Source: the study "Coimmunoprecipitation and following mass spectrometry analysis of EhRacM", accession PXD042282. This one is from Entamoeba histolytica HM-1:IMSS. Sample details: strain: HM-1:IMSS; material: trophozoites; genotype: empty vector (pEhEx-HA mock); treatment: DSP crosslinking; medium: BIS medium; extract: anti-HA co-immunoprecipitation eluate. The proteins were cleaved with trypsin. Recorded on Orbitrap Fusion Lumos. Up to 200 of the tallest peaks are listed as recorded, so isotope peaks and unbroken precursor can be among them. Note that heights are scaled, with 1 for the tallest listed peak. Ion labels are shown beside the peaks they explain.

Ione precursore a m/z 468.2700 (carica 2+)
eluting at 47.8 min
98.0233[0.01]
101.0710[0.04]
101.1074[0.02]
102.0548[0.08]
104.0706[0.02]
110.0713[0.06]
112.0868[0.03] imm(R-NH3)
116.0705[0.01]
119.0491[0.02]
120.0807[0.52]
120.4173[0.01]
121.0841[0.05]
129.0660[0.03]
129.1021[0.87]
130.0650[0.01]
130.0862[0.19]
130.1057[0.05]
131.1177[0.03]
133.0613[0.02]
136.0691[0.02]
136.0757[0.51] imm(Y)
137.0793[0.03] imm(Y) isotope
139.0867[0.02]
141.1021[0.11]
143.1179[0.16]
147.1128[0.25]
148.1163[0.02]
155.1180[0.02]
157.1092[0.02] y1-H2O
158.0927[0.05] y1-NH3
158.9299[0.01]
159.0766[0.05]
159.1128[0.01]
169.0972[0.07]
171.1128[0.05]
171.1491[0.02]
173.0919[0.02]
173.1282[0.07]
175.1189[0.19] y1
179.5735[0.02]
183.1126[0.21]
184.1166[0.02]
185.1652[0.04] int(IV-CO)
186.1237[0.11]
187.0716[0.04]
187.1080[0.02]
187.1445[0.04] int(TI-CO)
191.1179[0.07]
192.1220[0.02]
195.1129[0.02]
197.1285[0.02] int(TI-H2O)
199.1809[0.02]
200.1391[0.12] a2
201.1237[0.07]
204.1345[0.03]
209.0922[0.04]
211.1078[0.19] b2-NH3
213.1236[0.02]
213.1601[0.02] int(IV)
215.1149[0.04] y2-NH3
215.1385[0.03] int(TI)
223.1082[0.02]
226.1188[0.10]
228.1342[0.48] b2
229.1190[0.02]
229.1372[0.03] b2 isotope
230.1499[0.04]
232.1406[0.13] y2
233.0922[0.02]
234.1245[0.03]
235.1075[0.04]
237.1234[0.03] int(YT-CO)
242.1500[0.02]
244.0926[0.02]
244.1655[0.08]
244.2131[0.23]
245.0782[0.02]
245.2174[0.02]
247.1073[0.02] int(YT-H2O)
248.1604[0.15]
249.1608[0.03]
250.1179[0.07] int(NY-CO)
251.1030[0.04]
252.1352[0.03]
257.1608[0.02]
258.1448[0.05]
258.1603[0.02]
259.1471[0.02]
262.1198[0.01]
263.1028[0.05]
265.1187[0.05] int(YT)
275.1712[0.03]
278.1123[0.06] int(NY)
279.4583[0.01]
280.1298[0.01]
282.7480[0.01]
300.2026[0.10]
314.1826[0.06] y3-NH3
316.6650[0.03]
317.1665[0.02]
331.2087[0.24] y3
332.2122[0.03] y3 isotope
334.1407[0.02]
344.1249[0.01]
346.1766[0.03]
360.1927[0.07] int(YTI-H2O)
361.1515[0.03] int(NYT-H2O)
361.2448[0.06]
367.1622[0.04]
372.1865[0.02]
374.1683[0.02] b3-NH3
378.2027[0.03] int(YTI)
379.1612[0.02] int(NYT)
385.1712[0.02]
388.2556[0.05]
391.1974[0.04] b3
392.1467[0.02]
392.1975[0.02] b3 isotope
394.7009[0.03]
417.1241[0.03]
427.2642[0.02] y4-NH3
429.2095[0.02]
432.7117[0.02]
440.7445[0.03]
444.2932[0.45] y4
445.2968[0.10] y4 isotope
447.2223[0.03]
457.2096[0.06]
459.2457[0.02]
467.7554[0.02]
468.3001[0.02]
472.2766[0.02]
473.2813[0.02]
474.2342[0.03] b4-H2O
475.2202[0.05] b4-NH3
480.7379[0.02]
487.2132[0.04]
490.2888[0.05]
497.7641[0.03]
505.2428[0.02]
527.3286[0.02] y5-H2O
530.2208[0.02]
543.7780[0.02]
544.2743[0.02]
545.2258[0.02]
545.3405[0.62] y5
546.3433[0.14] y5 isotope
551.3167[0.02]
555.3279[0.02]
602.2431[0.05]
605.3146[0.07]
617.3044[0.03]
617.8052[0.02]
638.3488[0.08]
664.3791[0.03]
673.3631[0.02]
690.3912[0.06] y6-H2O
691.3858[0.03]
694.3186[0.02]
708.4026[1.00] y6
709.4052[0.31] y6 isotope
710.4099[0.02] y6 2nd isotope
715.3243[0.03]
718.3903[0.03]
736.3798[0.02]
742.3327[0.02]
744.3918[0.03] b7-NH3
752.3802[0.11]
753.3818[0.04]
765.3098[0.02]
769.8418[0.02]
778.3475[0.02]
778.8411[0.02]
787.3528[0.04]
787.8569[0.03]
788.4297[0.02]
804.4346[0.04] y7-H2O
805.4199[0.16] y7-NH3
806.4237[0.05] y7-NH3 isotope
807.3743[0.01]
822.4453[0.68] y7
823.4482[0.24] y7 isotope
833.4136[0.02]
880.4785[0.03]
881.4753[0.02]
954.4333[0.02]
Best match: INYTIVGR
Certainty: very high, 99%
Explained intensity: 50%; Source protein: UDP-glucose 4-epimerase (EHI_192050, C4M746); Residues: 289-296; Species: Entamoeba histolytica; Neutral mass: 934.525 Da; Order not fixed by the main ion series: none